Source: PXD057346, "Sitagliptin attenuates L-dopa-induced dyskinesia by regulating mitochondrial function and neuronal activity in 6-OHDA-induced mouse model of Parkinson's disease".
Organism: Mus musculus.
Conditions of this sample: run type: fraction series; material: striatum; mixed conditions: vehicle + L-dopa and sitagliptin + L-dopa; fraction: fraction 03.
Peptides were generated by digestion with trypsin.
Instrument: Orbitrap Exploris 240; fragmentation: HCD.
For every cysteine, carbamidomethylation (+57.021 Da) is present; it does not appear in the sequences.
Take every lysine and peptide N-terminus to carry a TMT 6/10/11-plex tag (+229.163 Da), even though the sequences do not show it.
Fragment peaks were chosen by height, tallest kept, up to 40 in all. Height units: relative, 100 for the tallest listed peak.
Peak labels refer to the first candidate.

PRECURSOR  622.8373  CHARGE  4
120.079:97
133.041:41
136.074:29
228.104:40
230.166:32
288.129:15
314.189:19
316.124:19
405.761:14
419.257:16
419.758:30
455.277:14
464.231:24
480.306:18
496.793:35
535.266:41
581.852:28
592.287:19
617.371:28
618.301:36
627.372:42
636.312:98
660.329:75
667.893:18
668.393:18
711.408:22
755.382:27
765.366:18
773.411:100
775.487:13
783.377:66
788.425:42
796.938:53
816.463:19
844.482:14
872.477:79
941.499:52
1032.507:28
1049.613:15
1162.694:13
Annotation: Imm-F at 120.079 | tag ion at 230.166 | b2 at 464.231 | b3 at 535.266 | y7^2 at 581.852 | y8^2 at 617.371 | b4-18 at 618.301 | b4 at 636.312 | y9^2 at 667.893 | y9^2 isotope at 668.393 | y10^2 at 711.408 | a5 at 755.382 | b5-18 at 765.366 | y4-17 at 775.487 | b5 at 783.377 | y12-17^2 at 788.425 | y12^2 at 796.938 | y13-18^2 at 844.482 | y6 at 1049.613 | y7 at 1162.694
Peptide: M[+15.9949]SATFIGNSTAIQELFKR
Assignment confidence: 60%
Other possibilities: M[+31.9898]AATFIGNSTAIQELFKR (10%); MSSTFIGNSTAIQELFKR (10%); M[+15.9949]ASTFIGNSTAIQELFKR (5%)
More than one sequence is compatible with the scan.